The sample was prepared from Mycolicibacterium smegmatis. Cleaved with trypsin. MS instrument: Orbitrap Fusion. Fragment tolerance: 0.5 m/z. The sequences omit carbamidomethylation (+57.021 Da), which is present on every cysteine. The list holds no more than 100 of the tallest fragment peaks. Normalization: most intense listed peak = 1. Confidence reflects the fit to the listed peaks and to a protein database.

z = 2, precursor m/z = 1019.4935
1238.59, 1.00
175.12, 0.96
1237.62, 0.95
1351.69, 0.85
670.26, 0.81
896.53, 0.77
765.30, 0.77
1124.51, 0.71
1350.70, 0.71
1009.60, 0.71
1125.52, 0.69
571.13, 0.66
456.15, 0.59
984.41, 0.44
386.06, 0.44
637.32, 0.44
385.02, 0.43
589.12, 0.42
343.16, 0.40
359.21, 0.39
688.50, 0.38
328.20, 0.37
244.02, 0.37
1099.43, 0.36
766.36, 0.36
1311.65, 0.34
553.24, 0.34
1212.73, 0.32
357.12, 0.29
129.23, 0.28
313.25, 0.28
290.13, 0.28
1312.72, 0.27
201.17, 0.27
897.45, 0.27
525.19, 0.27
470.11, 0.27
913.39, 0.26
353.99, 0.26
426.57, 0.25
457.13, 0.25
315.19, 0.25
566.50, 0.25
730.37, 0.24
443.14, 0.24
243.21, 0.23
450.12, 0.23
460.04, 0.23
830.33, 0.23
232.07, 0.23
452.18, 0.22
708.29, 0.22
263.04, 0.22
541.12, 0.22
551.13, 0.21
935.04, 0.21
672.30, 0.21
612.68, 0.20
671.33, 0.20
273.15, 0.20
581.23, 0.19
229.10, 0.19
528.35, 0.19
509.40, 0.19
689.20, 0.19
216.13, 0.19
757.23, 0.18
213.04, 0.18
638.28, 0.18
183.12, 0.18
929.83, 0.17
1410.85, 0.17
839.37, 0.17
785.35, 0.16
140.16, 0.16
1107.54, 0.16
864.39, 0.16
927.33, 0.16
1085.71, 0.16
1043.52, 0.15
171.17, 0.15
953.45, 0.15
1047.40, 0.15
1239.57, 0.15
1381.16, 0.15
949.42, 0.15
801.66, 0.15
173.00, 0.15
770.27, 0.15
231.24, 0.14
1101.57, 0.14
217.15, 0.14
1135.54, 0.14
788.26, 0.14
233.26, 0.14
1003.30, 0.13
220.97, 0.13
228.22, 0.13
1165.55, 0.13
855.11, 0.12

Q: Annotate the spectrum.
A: 175.12 (y(1)) | 290.13 (y(2)) | 566.50 (y(4)) | 637.32 (y(5)) | 708.29 (y(6)) | 765.30 (y(7)) | 896.53 (y(8)) | 1009.60 (y(9)) | 1124.51 (y(10)) | 1237.62 (y(11)) | 1350.70 (y(12)) | 231.24 (b(2)) | 589.12 (b(6)) | 688.50 (b(7)) | 273.15 (y(2)-NH3) | 1107.54 (y(10)-NH3) | 213.04 (b(2)-H2O) | 328.20 (b(3)-H2O) | 456.15 (b(5)-H2O) | 571.13 (b(6)-H2O) | 670.26 (b(7)-H2O) | 638.28 (y(5)+i) | 671.33 (b(7)-H2O+i) | 766.36 (y(7)+i) | 897.45 (y(8)+i)

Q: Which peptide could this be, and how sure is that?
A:
* ETDGADVILDIMGAAYLDR (99%)

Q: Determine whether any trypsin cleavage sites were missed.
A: It has none.